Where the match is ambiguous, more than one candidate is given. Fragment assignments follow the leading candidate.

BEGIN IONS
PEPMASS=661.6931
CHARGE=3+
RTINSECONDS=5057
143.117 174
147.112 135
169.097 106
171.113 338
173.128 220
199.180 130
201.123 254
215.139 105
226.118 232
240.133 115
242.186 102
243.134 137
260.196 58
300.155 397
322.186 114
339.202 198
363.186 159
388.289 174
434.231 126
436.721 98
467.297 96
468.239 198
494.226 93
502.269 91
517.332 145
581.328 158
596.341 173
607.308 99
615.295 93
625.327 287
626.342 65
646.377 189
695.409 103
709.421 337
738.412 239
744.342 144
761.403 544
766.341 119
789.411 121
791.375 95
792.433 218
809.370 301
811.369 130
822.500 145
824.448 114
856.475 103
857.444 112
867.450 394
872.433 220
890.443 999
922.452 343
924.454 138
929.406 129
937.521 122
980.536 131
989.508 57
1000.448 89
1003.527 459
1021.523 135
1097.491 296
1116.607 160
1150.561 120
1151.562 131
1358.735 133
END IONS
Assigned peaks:
147.11,y1
215.14,int(LE-CO)
226.12,int(PQ)
240.13,b4-H2O 2+
242.19,y2-H2O
243.13,int(LE)
260.20,y2
339.20,int(PQL)
388.29,y3
434.23,b7 2+
436.72,y7-H2O 2+
467.30,int(IKPQ)
502.27,y8 2+
517.33,y4
581.33,int(PQLEL)
625.33,b5
646.38,y5
738.41,b6
761.40,y6
792.43,y13 2+
856.48,y14 2+
867.45,b7
872.43,y7-H2O
890.44,y7
980.54,b8
1003.53,y8
1116.61,y9
1358.74,y11
Putative IDs: {"[+43.0058]-DIKPQLELIEDEEKLK": 0.85, "anything else": 0.15}
Molecular formula: C87H147N21O31
Calculated mass: 1982.0572 Da
Precursor mass error: +0.1 ppm
Backbone bonds with an ion: 13 of 15
Stretches of unproven order: D1-I2, P4-Q5

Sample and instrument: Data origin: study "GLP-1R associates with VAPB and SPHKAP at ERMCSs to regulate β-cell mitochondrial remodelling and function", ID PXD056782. Sample origin: Rattus norvegicus. Enzyme: trypsin. The mass spectrometer used was Q Exactive, with HCD as the fragmentation method.